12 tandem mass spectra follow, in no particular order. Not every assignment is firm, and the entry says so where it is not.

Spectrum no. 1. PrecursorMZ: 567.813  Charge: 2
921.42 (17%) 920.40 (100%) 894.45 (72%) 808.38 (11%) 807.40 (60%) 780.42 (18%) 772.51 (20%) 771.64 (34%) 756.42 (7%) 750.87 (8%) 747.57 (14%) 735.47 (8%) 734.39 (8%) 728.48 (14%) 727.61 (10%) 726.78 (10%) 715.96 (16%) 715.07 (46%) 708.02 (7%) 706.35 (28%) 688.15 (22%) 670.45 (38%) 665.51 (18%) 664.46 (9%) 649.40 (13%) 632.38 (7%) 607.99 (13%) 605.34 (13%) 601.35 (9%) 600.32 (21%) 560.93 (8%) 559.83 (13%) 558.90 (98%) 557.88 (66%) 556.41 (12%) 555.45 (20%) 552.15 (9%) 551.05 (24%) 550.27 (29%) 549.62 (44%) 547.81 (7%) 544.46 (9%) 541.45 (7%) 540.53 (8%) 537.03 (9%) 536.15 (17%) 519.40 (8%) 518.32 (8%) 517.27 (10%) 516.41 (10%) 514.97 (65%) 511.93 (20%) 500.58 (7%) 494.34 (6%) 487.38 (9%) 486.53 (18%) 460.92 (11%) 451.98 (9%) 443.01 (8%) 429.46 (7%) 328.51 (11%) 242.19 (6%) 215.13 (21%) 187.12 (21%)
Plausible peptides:
  TLLTTSEIEK [highly likely, 85%]
Elemental formula: C49H87N11O19
Intensity explained: 31%
Bond coverage: 5 of 9
Residues the ladder does not order: S6-K10
Marked peaks: 187.12: a2 | 215.13: b2 | 429.46: b4 | 460.92: y8++ | 517.27: y9++ | 558.90: parent-H2O++ | 605.34: y5 | 706.35: y6 | 728.48: b7-H2O | 807.40: y7 | 808.38: y7 M+1 | 920.40: y8 | 921.42: y8 M+1

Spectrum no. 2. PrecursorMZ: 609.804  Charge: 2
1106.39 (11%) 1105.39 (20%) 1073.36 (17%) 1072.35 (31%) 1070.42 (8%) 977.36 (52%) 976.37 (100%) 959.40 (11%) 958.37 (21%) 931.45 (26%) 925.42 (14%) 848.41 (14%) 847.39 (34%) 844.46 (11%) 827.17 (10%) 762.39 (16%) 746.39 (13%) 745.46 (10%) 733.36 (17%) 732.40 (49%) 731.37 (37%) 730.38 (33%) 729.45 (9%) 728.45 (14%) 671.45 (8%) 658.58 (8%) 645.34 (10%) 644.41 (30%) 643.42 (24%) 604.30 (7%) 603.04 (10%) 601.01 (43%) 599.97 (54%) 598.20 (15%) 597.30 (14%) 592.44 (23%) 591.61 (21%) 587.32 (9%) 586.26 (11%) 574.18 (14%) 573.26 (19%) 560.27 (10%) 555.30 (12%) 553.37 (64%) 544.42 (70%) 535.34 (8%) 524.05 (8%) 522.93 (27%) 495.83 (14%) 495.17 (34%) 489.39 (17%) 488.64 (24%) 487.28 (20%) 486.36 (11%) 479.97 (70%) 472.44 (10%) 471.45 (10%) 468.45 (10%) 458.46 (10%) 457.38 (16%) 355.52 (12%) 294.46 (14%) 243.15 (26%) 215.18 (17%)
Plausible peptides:
  IEEDKFYFK [almost certain, 99%]
Elemental formula: C59H83N11O17
Intensity explained: 39%
Bond coverage: 8 of 8
Residues the ladder does not order: none
Marked peaks: 215.18: a2 | 243.15: b2 | 457.38: y3 | 487.28: b4 | 553.37: y8++ | 597.30: b5-H2O | 598.20: b5-NH3 | 604.30: y4 | 732.40: y5 | 733.36: y5 M+1 | 762.39: b6 | 847.39: y6 | 848.41: y6 M+1 | 925.42: b7 | 976.37: y7 | 977.36: y7 M+1 | 1072.35: b8 | 1073.36: b8 M+1 | 1105.39: y8 | 1106.39: y8 M+1

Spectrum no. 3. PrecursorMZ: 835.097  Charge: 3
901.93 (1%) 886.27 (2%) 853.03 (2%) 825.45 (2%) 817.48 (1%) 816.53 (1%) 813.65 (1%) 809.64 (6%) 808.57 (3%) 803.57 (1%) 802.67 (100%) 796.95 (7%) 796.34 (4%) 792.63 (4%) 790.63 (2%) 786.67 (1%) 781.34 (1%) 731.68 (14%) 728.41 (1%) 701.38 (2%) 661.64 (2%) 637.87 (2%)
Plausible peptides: unassigned

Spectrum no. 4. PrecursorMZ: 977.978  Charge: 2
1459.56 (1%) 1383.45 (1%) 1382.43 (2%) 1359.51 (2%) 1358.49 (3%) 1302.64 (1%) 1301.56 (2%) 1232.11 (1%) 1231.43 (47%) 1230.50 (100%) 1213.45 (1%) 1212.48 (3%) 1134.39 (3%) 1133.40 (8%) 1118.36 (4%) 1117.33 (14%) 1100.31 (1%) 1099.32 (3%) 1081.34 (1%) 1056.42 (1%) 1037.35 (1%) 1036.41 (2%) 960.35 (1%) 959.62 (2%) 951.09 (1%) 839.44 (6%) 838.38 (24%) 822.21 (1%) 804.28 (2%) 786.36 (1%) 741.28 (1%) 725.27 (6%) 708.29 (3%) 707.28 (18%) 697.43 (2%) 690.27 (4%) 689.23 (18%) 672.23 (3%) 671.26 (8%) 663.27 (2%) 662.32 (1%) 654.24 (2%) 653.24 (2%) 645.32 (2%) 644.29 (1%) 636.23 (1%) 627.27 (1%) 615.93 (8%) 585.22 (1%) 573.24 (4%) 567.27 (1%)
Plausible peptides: none found

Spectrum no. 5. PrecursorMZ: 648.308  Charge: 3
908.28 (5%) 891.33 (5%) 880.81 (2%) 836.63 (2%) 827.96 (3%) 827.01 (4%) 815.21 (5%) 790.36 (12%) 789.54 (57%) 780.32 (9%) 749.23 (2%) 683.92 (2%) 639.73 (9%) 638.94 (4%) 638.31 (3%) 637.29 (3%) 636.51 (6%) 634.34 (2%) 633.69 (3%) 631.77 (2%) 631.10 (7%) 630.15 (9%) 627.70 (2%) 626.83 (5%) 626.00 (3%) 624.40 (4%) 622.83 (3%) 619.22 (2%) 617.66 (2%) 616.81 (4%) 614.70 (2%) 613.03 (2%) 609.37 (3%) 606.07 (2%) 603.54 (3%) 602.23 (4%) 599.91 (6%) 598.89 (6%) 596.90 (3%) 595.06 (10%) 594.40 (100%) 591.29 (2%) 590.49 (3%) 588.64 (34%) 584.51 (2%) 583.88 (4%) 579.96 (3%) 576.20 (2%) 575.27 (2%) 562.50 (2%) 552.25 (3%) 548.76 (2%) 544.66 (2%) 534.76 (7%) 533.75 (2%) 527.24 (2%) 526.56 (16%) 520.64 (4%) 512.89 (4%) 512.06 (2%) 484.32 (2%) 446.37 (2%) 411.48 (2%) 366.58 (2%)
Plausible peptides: not identified

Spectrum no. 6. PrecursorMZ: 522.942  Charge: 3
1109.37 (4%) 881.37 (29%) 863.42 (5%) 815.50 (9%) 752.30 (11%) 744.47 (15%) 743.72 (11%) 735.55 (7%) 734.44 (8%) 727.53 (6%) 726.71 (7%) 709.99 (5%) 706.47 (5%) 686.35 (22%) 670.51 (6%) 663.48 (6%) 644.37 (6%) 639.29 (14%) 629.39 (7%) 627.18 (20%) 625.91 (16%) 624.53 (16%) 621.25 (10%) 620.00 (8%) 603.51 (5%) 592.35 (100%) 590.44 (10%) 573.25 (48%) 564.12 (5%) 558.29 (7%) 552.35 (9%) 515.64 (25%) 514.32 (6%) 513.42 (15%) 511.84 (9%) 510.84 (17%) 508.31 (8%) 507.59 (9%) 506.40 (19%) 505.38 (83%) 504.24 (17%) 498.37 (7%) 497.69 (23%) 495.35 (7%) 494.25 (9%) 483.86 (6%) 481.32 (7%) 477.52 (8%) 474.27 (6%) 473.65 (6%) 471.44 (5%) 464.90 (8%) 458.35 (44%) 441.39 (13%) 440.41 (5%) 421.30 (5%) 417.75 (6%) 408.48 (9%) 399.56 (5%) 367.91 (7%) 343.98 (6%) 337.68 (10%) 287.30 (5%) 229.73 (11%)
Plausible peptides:
  ILMESLQNTNYIK [about even, 55%]
Marked peaks: 408.48: b7++ | 497.69: y8++ | 515.64: b9++ | 573.25: b10++ | 621.25: y5-NH3 | 752.30: y6 | 815.50: b7

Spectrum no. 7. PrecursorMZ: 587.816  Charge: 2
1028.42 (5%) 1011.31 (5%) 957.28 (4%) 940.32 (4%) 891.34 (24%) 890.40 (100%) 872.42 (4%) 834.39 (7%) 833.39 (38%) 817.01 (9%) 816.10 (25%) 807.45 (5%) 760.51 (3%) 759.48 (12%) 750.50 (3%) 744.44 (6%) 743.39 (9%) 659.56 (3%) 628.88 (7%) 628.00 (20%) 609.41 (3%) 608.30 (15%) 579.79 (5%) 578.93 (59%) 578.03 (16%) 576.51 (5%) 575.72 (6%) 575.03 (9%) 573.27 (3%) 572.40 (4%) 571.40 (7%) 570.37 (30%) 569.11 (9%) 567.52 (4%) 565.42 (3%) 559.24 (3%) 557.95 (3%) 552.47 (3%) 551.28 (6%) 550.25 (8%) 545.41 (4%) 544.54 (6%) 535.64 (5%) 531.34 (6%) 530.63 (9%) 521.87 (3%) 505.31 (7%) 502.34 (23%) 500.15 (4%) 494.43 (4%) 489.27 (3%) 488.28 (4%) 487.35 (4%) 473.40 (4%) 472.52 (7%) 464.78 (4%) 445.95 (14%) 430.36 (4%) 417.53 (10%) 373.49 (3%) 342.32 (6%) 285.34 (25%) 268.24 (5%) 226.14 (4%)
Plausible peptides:
  NGLGPQGGYIAK [almost certain, 99%]
Elemental formula: C52H83N15O16
Intensity explained: 54%
Bond coverage: 7 of 11
Residues the ladder does not order: P5-Q6, Y9-A11
Marked peaks: 285.34: b3 | 342.32: b4 | 417.53: y8++ | 445.95: y9++ | 494.43: y4 | 502.34: y10++ | 530.63: y11++ | 550.25: b6-NH3 | 578.93: parent-H2O++ | 608.30: y6 | 609.41: y6 M+1 | 833.39: y8 | 834.39: y8 M+1 | 890.40: y9 | 891.34: y9 M+1 | 940.32: b10-NH3 | 1028.42: b11

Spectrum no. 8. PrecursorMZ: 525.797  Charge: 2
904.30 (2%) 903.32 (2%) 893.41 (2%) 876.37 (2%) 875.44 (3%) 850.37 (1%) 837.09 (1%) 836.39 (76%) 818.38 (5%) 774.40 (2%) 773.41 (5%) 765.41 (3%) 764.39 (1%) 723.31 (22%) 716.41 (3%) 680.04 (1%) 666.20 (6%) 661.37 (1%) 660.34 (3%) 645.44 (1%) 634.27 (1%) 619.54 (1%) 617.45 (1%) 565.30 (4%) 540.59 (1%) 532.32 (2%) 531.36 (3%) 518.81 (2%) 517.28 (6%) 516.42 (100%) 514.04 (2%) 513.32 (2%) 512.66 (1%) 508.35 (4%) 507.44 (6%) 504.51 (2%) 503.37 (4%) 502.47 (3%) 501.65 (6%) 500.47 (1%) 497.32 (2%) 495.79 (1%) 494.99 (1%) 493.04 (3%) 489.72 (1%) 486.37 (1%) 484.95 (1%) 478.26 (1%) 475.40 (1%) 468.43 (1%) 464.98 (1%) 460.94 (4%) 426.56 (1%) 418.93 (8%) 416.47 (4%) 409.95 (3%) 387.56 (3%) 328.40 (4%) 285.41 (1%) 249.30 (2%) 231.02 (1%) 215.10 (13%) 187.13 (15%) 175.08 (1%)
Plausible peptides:
  TIIGTSVMTK [highly likely, 95%]
Elemental formula: C45H83N11O15S
Intensity explained: 65%
Bond coverage: 3 of 9
Residues the ladder does not order: T1-I2, G4-T5, S6-K10
Marked peaks: 187.13: a2 | 215.10: b2 | 418.93: y8++ | 516.42: parent-H2O++ | 565.30: y5 | 723.31: y7 | 818.38: y8-H2O | 836.39: y8

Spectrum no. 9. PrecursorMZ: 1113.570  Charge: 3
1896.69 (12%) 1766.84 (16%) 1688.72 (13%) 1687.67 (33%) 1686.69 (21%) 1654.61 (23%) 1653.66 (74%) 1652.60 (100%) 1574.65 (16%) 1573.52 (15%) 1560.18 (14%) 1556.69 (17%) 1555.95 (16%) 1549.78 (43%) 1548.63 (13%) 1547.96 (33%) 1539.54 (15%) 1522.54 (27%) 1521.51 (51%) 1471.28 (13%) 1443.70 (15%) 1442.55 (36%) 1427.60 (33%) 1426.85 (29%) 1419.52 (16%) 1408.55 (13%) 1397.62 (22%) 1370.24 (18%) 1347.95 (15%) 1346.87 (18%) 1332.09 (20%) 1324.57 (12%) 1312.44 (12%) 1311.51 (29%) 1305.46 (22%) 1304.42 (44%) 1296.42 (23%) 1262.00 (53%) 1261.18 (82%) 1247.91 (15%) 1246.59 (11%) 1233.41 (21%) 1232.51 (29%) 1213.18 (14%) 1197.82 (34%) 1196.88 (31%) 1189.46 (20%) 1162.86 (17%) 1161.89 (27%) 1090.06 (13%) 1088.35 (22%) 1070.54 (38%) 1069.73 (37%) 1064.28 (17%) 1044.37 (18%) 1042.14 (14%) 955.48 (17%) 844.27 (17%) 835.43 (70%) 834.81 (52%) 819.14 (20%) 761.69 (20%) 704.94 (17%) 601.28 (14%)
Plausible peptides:
  AGLPYVDPNYVDPATIPLPSDEELEGVEIII [highly likely, 90%]
Elemental formula: C153H236N32O51
Intensity explained: 31%
Bond coverage: 8 of 30
Residues the ladder does not order: A1-V6, D7-V11, P13-T15, P17-L18, P19-V27, E28-I29
Marked peaks: 601.28: b6 | 834.81: b16-H2O++ | 844.27: b16++ | 1189.46: b11 | 1304.42: b12 | 1305.46: b12 M+1 | 1426.85: b27++ | 1442.55: y13 | 1443.70: y13 M+1 | 1547.96: b29++ | 1573.52: b15 | 1574.65: b15 M+1 | 1652.60: y15 | 1653.66: y15 M+1 | 1686.69: b16 | 1896.69: b18

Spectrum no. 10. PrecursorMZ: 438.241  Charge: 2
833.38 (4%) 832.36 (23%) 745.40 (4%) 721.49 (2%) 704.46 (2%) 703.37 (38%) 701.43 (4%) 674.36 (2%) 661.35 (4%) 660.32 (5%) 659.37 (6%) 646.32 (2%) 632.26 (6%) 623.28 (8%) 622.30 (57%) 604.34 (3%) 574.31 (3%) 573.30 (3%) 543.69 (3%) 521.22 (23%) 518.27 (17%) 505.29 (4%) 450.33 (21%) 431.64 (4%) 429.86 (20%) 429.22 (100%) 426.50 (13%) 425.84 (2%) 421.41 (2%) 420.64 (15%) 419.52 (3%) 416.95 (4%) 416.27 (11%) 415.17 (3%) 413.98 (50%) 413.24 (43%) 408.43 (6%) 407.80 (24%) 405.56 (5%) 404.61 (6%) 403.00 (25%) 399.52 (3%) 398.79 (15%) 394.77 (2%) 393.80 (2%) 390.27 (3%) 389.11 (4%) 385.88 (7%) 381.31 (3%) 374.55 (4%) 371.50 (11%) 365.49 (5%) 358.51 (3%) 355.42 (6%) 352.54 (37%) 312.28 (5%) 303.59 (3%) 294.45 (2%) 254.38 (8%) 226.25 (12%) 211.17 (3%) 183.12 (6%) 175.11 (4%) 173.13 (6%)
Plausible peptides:
  ATGQFPVR [more likely than not, 80%]
Marked peaks: 173.13: b2 | 175.11: y1 | 352.54: y6++ | 371.50: y3 | 403.00: y7++ | 429.22: parent-H2O++ | 505.29: b5 | 518.27: y4 | 646.32: y5 | 701.43: b7 | 703.37: y6 | 704.46: y6 M+1

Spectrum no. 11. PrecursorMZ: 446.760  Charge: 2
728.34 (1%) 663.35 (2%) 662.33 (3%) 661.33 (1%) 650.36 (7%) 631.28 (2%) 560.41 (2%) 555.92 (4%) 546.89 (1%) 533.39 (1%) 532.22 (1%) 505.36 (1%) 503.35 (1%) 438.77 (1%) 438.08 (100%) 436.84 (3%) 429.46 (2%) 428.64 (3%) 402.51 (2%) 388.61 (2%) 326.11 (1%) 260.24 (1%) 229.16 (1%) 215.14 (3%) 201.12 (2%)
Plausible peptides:
  EIFDKLK [more likely than not, 65%]
Marked peaks: 215.14: a2 | 438.08: parent-H2O++ | 650.36: y5

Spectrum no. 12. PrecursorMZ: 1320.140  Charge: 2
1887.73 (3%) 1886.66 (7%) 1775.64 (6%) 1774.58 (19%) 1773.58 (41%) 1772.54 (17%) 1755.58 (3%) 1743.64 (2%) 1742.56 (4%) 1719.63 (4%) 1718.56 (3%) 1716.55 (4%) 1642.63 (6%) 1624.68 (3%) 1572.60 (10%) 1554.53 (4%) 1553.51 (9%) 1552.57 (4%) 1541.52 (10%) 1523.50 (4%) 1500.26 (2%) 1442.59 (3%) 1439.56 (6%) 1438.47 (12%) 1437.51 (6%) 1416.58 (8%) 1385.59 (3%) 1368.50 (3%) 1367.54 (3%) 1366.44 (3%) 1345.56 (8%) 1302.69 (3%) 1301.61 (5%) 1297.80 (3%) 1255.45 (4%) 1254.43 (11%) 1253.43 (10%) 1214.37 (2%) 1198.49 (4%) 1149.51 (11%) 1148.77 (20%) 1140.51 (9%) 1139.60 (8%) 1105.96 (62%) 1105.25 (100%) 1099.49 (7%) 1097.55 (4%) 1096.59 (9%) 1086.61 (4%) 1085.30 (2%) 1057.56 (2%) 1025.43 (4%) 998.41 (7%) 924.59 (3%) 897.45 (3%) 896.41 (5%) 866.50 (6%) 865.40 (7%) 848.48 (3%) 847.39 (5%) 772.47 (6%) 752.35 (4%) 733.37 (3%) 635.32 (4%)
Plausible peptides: none found

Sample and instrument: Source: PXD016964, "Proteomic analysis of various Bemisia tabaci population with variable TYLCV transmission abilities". This sample is of Bemisia tabaci origin. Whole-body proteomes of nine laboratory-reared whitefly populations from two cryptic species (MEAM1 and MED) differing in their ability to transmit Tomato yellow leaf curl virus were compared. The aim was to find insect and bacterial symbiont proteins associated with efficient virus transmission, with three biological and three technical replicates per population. Conditions of this sample: material: whole adult insects; medium: cotton seedlings. Protease for the digest: trypsin. The mass spectrometer used for acquisition was LTQ Orbitrap Velos. Low-resolution MS/MS; allow 0.5 m/z on fragment masses.